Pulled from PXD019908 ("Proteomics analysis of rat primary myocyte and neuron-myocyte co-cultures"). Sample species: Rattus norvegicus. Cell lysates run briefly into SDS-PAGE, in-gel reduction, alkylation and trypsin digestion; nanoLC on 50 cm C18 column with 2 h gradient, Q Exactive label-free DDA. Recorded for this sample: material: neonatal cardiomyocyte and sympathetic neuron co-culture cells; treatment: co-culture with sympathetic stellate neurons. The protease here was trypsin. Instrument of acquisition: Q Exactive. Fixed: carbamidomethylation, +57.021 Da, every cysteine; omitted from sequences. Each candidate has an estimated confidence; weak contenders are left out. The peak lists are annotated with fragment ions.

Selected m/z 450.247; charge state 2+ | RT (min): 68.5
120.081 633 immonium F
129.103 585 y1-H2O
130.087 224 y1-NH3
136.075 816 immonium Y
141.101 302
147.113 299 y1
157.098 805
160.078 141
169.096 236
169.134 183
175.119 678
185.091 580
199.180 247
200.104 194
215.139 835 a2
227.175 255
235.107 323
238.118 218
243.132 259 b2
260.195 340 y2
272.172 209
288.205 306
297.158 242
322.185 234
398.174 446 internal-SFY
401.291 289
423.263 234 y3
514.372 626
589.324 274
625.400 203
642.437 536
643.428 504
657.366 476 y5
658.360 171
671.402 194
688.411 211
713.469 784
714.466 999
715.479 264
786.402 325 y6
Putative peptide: LESFYIK
Probability correct: 99%
Calculated monoisotopic mass: 898.4800 Da; Share of listed intensity explained: 35%; Bond coverage: 5 of 6